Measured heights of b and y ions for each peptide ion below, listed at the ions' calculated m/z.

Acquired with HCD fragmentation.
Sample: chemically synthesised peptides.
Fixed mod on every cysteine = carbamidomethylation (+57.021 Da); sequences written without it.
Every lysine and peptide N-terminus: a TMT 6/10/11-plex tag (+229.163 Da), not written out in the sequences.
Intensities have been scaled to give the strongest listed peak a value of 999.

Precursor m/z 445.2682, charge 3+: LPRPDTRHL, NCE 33
132.102 120 y1
263.658 70 y4²⁺
269.161 220 y2
298.708 450 b3²⁺
343.254 420 b1
369.698 100 y6²⁺
404.748 999 b5²⁺
425.262 90 y3
455.271 30 b6²⁺
496.275 120 y8²⁺
526.310 579 y4
533.322 460 b7²⁺
601.851 50 b8²⁺
641.337 50 y5
738.389 260 y6
808.488 40 b5
909.536 30 b6

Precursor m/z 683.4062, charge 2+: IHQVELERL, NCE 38
132.102 78 y1
288.203 322 y2
343.254 888 b1
354.224 233 b4²⁺
417.246 178 y3
418.745 710 b5²⁺
475.287 122 b6²⁺
480.313 555 b2
512.283 222 y8²⁺
530.330 389 y4
539.808 189 b7²⁺
608.372 477 b3
617.859 289 b8²⁺
659.372 166 y5
707.440 300 b4
758.441 300 y6
836.483 555 b5
886.499 444 y7
949.567 166 b6
1023.558 999 y8
1078.609 300 b7

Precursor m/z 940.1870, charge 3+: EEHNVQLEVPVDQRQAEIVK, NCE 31
376.276 250 y1
600.867 999 y8²⁺
756.441 250 y11²⁺
805.975 125 y12²⁺
838.426 125 b5
1307.679 125 b9
1618.827 125 b12

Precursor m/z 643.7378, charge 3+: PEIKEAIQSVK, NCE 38
376.276 999 y1
456.266 210 b2
475.344 210 y2
528.329 421 b5²⁺
562.376 421 y3
563.847 631 b6²⁺
620.389 526 b7²⁺
680.932 158 y8²⁺
684.419 421 b8²⁺
690.435 368 y4
727.935 263 b9²⁺
737.474 263 y9²⁺
777.469 158 b10²⁺
803.519 158 y5
874.556 158 y6
1003.599 105 y7
1360.856 105 y8

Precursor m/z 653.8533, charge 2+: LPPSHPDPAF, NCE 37
166.086 70 y1
237.123 80 y2
334.176 679 y3
343.254 809 b1
381.229 230 b5²⁺
429.755 20 b6²⁺
440.307 130 b2
449.203 90 y4
487.269 869 b7²⁺
535.795 60 b8²⁺
537.360 20 b3
546.256 140 y5
571.314 120 b9²⁺
624.392 999 b4
761.451 460 b5
964.452 240 y9
973.530 120 b7

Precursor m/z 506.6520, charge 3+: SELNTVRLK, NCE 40
317.202 200 b1
323.234 50 y3²⁺
372.768 130 y4²⁺
376.276 869 y1
423.292 50 y5²⁺
446.245 879 b2
480.314 70 y6²⁺
489.360 949 y2
515.298 270 b7²⁺
536.856 320 y7²⁺
559.329 739 b3
571.840 30 b8²⁺
601.377 140 y8²⁺
673.372 999 b4
744.529 30 y4
774.419 480 b5
873.488 120 b6
959.620 80 y6
1072.704 40 y7

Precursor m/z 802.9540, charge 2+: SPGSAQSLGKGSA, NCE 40
317.202 999 b1
471.276 120 b3
558.308 240 b4
591.366 200 y4
629.346 180 b5
644.857 90 y12²⁺
648.388 649 y5
686.403 110 b10²⁺
714.914 50 b11²⁺
757.404 250 b6
761.472 270 y6
844.436 260 b7
848.504 460 y7
957.520 130 b8
976.562 210 y8
1014.542 110 b9
1047.600 140 y9
1134.632 120 y10
1191.653 100 y11
1288.706 589 y12

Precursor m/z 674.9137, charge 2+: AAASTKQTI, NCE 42
301.207 999 b1
372.244 959 b2
443.282 759 b3
494.813 340 b6²⁺
530.314 430 b4
558.843 360 b7²⁺
609.366 130 b8²⁺
631.361 360 b5
718.466 270 y4
906.546 350 y6
977.583 310 y7
1048.620 330 y8

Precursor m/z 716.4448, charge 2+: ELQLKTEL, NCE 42
359.213 999 b1
472.297 440 b2
535.852 150 b5²⁺
586.376 50 b6²⁺
600.355 679 b3
650.897 80 b7²⁺
713.440 250 b4
719.450 190 y4
832.534 110 y5
960.593 70 y6
1073.677 70 y7

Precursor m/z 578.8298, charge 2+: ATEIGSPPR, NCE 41
175.119 999 y1
257.143 141 y5²⁺
272.172 87 y2
301.207 358 b1
369.224 369 y3
402.255 195 b2
456.257 65 y4
513.278 369 y5
531.298 836 b3
626.362 369 y6
644.382 271 b4
701.403 576 b5
755.405 130 y7
788.435 619 b6
856.452 250 y8
885.488 33 b7

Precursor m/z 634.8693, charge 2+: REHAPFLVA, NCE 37
189.123 60 y2
362.209 160 b4²⁺
386.271 30 b1
410.735 300 b5²⁺
484.269 999 b6²⁺
515.314 30 b2
540.811 779 b7²⁺
546.329 20 y5
590.345 180 b8²⁺
652.373 60 b3
723.410 130 b4
967.531 100 b6
1080.615 60 b7

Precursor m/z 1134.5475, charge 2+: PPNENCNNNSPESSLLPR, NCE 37
175.119 400 y1
272.172 999 y2
327.223 190 b1
385.256 270 y3
498.340 160 y4
538.319 370 b3
585.372 210 y5
667.361 559 b4
672.404 909 y6
781.404 360 b5
898.499 549 y8
941.435 170 b6
985.531 460 y9
1055.478 190 b7
1099.574 140 y10
1169.521 150 b8
1213.617 190 y11
1283.564 270 b9
1327.660 220 y12
1370.596 330 b10
1601.734 150 y14

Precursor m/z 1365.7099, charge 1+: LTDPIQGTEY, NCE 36
343.254 180 b1
444.302 130 b2
559.329 999 b3
656.382 120 b4
769.466 80 b5
897.524 50 b6
954.546 20 b7
1055.593 10 b8

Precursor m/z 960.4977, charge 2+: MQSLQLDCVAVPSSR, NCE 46
175.119 739 y1
262.151 160 y2
349.183 70 y3
361.211 849 b1
446.236 769 y4
489.269 819 b2
545.304 120 y5
576.301 999 b3
616.341 120 y6
689.385 529 b4
715.410 60 y7
817.444 609 b5
875.440 400 y8
930.528 100 b6
990.467 50 y9
1045.555 310 b7
1103.551 40 y10
1205.586 50 b8
1231.610 20 y11